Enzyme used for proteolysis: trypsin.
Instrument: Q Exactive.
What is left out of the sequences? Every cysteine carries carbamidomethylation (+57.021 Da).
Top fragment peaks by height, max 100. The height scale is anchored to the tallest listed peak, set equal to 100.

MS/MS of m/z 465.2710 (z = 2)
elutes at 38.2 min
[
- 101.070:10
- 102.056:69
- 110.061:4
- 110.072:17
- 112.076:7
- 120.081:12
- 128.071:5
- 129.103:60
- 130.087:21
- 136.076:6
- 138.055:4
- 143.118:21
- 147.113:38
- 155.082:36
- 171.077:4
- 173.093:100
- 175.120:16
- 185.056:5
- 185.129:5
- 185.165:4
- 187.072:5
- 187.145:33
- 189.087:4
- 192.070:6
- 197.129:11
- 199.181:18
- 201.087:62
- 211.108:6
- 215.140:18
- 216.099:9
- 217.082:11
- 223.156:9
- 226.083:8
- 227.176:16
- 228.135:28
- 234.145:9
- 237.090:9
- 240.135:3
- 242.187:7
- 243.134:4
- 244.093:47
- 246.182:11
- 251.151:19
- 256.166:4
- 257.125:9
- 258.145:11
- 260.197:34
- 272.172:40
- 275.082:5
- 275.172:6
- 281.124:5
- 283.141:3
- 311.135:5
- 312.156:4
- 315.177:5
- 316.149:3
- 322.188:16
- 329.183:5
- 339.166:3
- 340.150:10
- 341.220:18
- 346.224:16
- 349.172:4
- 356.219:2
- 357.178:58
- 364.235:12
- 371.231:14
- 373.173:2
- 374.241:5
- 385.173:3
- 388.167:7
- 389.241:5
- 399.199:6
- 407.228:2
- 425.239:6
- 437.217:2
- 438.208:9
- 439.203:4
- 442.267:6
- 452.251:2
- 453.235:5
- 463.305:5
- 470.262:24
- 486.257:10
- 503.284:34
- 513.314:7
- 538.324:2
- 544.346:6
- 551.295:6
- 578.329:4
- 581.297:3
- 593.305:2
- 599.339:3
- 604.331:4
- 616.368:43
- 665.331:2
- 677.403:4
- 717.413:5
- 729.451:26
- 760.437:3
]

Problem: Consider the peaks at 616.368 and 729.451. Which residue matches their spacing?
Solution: It works out to 113.083, which fits leucine or isoleucine (L/I) (residue mass 113.084).

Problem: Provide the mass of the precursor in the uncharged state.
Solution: Neutral mass: 928.527 Da; formula: (m/z − 1.00728) × 2.

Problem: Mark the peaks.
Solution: 102.056 immonium E, 129.103 y1-H2O, 130.087 y1-NH3, 147.113 y1, 173.093 a2, 201.087 b2, 242.187 y2-H2O, 260.197 y2, 339.166 internal LNE-H2O, 341.220 internal ILN, 356.219 internal EIL, 357.178 internal LNE, 371.231 y3-H2O, 389.241 y3, 470.262 internal EILN, 486.257 y4-NH3, 503.284 y4, 599.339 y5-NH3, 616.368 y5, 729.451 y6

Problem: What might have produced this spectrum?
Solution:
* AEILNEIK (prob. 99%)